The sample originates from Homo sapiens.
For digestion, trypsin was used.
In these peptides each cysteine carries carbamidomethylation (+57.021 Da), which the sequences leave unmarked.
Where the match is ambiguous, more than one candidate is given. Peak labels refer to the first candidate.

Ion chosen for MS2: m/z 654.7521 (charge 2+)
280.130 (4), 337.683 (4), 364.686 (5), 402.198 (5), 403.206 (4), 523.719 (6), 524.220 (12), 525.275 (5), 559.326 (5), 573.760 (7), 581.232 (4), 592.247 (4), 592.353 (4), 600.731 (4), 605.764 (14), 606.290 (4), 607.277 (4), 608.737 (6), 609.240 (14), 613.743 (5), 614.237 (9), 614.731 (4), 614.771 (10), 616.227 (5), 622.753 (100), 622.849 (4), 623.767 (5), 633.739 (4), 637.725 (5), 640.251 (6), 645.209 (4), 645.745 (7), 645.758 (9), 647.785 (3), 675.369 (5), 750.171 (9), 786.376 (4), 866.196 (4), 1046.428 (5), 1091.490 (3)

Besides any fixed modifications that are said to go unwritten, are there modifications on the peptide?
Yes, this peptide carries oxidation on M1 and phosphorylation on Y3.

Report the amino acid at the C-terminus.
Arginine [R].

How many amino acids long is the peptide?
It has 9 residues.

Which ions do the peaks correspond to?
y5++ at 337.68, y6++ at 402.20, y7++ at 523.72, y4 at 559.33, y8++ at 581.23, prec-H3PO4++ at 605.76, prec-CH4SO++ at 622.75, prec-H2O++ at 645.75, b5 at 750.17, y6-NH3 at 786.38, y7 at 1046.43

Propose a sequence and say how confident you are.
M[Oxidation]DY[Phospho]EDDRLR, 0.99